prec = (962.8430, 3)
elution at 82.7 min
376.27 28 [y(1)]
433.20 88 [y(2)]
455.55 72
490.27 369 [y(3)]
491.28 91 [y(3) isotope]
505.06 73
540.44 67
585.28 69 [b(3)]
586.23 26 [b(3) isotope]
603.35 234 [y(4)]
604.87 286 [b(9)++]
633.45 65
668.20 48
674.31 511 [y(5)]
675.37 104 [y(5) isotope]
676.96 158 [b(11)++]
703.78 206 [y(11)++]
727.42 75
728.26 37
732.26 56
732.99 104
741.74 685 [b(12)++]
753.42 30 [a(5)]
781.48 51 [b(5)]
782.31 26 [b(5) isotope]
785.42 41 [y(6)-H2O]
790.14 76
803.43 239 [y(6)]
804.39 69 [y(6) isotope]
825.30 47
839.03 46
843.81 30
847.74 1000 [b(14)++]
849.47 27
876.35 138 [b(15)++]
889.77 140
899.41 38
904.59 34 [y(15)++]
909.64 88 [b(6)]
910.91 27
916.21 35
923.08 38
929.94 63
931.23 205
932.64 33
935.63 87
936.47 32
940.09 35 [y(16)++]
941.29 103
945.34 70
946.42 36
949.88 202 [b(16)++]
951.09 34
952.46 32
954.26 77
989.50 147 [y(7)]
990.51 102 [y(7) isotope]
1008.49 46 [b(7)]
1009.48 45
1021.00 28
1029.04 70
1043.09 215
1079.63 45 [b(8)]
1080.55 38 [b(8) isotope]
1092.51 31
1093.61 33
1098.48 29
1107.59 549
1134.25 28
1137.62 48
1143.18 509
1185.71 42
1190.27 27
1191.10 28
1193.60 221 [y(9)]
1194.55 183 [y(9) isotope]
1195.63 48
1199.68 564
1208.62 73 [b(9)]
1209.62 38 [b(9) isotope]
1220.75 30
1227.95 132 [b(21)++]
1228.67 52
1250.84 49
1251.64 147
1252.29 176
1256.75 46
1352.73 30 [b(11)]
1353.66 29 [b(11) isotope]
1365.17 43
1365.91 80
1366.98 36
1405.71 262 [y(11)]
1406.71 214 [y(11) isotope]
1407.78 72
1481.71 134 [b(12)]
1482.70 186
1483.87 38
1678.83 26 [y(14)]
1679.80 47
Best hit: [+229.1629]-RAQPVQVAEGSEPDGFWEALGGK[+229.1629]
Match probability: 99%
Competing matches: nothing close
PTMs: a TMT 6/10/11-plex tag on the N-terminus and a TMT 6/10/11-plex tag on K23; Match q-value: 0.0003; Source protein: Gelsolin (GSN, P06396); Organism: Homo sapiens; Termini: one end was not made by the enzyme; Residues the ladder does not order: R1-Q3, P4-V5, G10-S11, P13-D14

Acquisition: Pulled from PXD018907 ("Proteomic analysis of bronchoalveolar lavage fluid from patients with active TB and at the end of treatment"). The sample comes from Homo sapiens. The sample: material: bronchoalveolar lavage fluid supernatant; mixed groups: active TB pretreatment and end of treatment in one TMT set; extract: albumin and IgG depleted, C18 StageTip fractionated peptides; fraction: fraction 5. Proteolysis: trypsin. Precursors were fragmented using CID; instrument: Orbitrap Fusion Lumos. Fragments were measured at unit resolution, so match them within 0.5 m/z.